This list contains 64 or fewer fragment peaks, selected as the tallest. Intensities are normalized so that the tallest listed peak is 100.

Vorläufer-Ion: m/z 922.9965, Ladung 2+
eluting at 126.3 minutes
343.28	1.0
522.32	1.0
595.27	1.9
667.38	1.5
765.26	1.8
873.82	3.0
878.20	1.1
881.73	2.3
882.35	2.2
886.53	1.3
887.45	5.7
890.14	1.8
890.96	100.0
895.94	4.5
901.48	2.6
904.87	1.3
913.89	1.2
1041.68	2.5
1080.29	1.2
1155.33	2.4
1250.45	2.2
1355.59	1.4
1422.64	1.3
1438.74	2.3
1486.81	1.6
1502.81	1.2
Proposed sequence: [+229.1629]-LM[+15.9949]SINYLGSVYPSR (90%)
Modifications: a TMT 6/10/11-plex tag on the N-terminus and oxidation on M2; Molecular formula: C80[13C]4H134N19[15N]O24S; Calculated monoisotopic mass: 1843.9705 Da; Error: +4.3 ppm; Cleavages seen: 2 of 13; Observed mass: 1843.978 Da; Order not fixed by the main ion series: L1-I4, Y6-R14
What each peak is:
1041.68  y9
1155.33  y10
1250.45  y11-18

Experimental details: In terms of species, the sample is from Homo sapiens. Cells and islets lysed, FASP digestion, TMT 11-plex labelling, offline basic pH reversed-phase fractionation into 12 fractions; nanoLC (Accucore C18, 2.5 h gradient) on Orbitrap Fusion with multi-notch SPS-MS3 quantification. Conditions of this sample: run type: fraction series; material: hiPSC-derived pancreatic endocrine cells and adult pancreatic islets (mixed in TMT pool); extract: basic pH reversed-phase peptide fraction. Enzymatic digestion was performed using trypsin. Spectra from Orbitrap Fusion, fragmentation method CID. Fragment m/z values are accurate only to about 0.5.